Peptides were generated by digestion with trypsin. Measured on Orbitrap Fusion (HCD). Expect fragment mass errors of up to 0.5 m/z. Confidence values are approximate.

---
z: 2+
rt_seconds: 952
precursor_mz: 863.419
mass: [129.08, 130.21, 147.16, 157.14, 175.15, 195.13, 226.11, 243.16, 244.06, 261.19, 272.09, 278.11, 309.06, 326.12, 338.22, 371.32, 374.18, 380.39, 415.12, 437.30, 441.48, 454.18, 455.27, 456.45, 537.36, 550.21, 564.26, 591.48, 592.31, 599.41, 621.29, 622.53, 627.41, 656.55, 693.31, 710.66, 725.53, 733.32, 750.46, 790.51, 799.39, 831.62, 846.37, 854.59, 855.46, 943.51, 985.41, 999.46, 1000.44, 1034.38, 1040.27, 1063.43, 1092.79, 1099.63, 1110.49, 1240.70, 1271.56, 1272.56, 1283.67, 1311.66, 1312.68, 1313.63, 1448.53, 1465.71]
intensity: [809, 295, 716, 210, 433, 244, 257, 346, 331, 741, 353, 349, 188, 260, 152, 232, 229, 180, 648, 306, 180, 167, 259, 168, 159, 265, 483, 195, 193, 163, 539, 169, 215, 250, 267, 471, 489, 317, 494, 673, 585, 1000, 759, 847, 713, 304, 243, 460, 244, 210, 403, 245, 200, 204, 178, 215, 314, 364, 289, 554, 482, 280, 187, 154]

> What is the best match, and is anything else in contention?
#1 RFHWEQDQIAHMK: confident, 99%

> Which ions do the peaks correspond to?
a1 129.08, y1 147.16, y2-NH3 261.19, y2 278.11, y3 415.12, y9²⁺ 550.21, b8²⁺ 564.26, y5 599.41, b4 627.41, b10²⁺ 656.55, b12²⁺ 790.51, precursor-H2O²⁺ 854.59, b7 999.46, b7 13C 1000.44, y9 1099.63, b8-NH3 1110.49, b9 1240.70, a10 1283.67, b10 1311.66, b10 13C 1312.68

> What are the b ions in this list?
b4, b7, b8, b9, b10 and b12.

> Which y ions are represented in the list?
y1, y2, y3, y5 and y9.

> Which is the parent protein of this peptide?
ATP-binding cassette sub-family F member 2 (ABCF2, Q9UG63), residues 327 to 339.